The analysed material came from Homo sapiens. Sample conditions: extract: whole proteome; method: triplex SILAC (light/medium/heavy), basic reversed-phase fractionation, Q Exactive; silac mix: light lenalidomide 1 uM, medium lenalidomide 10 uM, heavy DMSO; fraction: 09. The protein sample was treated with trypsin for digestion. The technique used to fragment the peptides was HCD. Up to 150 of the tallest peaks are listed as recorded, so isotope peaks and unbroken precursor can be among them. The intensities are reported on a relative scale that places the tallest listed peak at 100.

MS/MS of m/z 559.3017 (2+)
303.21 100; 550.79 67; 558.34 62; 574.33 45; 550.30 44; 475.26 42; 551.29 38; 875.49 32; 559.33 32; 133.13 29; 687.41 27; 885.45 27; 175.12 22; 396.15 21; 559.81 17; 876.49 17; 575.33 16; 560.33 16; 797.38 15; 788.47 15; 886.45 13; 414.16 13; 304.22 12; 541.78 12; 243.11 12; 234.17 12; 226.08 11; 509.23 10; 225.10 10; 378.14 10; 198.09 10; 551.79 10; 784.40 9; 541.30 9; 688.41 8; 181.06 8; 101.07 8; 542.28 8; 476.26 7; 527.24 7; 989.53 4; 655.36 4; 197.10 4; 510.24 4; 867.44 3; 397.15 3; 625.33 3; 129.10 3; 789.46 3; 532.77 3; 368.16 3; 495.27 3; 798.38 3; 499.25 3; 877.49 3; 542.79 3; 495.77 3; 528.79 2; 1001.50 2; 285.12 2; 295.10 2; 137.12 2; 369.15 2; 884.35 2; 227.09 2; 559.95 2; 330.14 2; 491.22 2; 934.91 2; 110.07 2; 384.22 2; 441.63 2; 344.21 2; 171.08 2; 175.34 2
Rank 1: QNSTLVGDKR (99%)
Mods: none | Precursor error: +0.1 ppm | Intensity explained: 61% | Cleavages seen: 8 of 9 | Source protein: ATPase family AAA domain-containing protein 2 (ATAD2, Q6PL18) | Observed mass: 1116.589 Da
Assigned peaks:
- 175.12: y1
- 303.21: y2
- 475.26: y4
- 574.33: y5
- 687.41: y6
- 344.21: y6(2+)
- 788.47: y7
- 875.49: y8
- 989.53: y9
- 495.27: y9(2+)
- 243.11: b2
- 330.14: b3
- 225.10: b2-18
- 226.08: b2-17
- 414.16: b4-17
- 625.33: b6-18
- 797.38: b8-18
- 101.07: a1
- 550.30: precursor-18(2+)
- 550.79: precursor-17(2+)
- 227.09: b2-17 iso1
- 304.22: y2 iso1
- 476.26: y4 iso1
- 495.77: y9(2+) iso1
- 551.29: precursor-17(2+) iso1
- 551.79: precursor-17(2+) iso2
- 575.33: y5 iso1
- 688.41: y6 iso1
- 798.38: b8-18 iso1
- 876.49: y8 iso1
- 877.49: y8 iso2